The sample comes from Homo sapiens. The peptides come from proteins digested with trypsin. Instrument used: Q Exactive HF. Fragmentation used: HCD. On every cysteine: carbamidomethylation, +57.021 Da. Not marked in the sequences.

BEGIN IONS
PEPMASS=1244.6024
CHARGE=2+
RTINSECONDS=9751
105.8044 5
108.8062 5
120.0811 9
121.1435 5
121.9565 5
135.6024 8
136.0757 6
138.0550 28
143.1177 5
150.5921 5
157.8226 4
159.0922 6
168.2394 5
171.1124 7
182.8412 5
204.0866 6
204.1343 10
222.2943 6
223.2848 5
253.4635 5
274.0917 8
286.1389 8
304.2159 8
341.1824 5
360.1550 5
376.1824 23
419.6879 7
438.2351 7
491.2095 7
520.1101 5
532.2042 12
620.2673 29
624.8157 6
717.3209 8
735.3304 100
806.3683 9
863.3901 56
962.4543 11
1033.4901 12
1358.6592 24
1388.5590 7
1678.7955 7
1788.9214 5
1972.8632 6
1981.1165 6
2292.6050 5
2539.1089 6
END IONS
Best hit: AVLGDLNQDGFPDIAVGAPFDGDGK [0.90]
PTMs: none | Elemental formula: C110H166N28O38 | Monoisotopic mass: 2487.1918 Da | Share of listed intensity explained: 64% | Bond coverage: 10 of 24 | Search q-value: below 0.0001 | Protein match: Integrin alpha-7 (ITGA7, Q13683) | Location: 430-454 | Species: Homo sapiens | Termini: one end was not made by the enzyme | Order taken from the database: A1-V2, L3-F11, P12-I14, P19-F20, G22-D23, G24-K25
Ions assigned: 120.0811 -> imm F | 143.1177 -> a2 | 171.1124 -> b2 | 204.1343 -> y2 | 286.1389 -> internal LGD | 360.1550 -> internal FPD | 376.1824 -> y4 | 438.2351 -> b5-H2O | 491.2095 -> y5 | 532.2042 -> internal PFDGD | 620.2673 -> y6-H2O | 717.3209 -> y7-H2O | 735.3304 -> y7 | 806.3683 -> y8 | 863.3901 -> y9 | 962.4543 -> y10 | 1033.4901 -> y11 | 1358.6592 -> y14